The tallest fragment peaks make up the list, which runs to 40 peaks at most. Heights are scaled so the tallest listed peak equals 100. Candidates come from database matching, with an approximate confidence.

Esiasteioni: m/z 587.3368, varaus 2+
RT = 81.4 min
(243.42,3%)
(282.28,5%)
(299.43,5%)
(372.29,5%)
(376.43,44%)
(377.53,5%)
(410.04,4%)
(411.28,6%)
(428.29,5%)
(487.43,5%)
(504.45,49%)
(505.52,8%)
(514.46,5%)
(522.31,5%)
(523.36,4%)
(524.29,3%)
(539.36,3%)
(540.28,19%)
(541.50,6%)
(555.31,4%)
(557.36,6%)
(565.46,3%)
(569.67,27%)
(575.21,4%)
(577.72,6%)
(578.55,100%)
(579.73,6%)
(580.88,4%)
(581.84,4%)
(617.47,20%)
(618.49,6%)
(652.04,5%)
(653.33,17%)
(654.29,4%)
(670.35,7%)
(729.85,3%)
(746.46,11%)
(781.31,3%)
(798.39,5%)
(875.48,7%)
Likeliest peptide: QGLEELQK[+229.1629], probability 0.99
Chemical formula: C48[13C]4H89N12[15N]O17
Mass error: -1.1 ppm
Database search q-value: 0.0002
Protein match: Anthrax toxin receptor 1 (Antxr1, Q9CZ52)
Location: 102-109
Precursor neutral mass: 1172.659 Da
Peak assignments: p-H2O++ = 578.55, y2+ = 504.45, y1+ = 376.43, y3+ = 617.47, b5-NH3+ = 540.28, b6-NH3+ = 653.33, y4+ = 746.46, y2+ iso1 = 505.52, y5+ = 875.48, b6+ = 670.35, b4-NH3+ = 411.28, y3+ iso1 = 618.49, b5+ = 557.36, y1+ iso1 = 377.53, b7+ = 798.39, b3-NH3+ = 282.28, y2-NH3+ = 487.43, b4+ = 428.29, b6-NH3+ iso1 = 654.29, b5-H2O+ = 539.36

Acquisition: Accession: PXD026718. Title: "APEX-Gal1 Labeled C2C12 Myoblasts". Sampled organism(s): Mus musculus. Recorded for this sample: strain: C2C12; material: myoblast cells; treatment: APEX-galectin-1 proximity labeling; extract: streptavidin enrichment of biotinylated proteins. The protease here was trypsin. Note that the data were acquired on Orbitrap Fusion with CID fragmentation. Fragment tolerance: 0.5 m/z.